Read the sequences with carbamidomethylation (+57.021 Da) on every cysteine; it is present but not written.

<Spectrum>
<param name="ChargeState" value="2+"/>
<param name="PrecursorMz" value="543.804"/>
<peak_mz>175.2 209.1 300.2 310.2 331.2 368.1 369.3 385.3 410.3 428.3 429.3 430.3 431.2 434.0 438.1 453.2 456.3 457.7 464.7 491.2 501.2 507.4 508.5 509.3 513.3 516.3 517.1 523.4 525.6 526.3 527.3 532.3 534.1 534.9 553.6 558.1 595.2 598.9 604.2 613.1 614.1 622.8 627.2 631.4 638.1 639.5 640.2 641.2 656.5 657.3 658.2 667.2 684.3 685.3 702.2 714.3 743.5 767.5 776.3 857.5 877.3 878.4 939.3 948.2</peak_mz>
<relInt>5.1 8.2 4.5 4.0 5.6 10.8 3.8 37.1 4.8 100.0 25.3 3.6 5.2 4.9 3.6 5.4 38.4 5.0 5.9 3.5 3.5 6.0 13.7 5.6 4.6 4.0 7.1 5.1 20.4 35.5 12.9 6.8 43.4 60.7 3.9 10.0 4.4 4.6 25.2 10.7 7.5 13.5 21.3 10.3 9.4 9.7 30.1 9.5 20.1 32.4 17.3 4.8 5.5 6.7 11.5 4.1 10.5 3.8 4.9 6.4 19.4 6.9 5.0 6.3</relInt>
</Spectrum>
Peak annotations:
* 175.2 = y1
* 385.3 = y3
* 431.2 = b5
* 456.3 = y4
* 508.5 = y10++
* 516.3 = a6
* 526.3 = b6-H2O or y5-NH3
* 534.9 = precursor-H2O++
* 631.4 = b7
* 639.5 = y6-NH3
* 656.5 = y6
* 684.3 = b8-H2O
* 685.3 = b8-NH3
* 702.2 = b8
* 743.5 = y7
* 857.5 = y8
Candidates:
#1 ASANSLSAPIR [very strong, 99%]
PTMs: none
Elemental formula: C45H79N15O16
Calculated mass: 1085.5829 Da
Intensity explained: 33%
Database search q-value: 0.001

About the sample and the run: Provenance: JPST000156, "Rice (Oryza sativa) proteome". The sample derives from Oryza sativa. Sample details: material: undifferentiated cultured cells; extract: tryptic digest; fraction: IEF fraction 5. Proteins were proteolysed with trypsin. Instrument = LTQ Orbitrap. Fragment masses are of low resolution, good to about 0.5 m/z.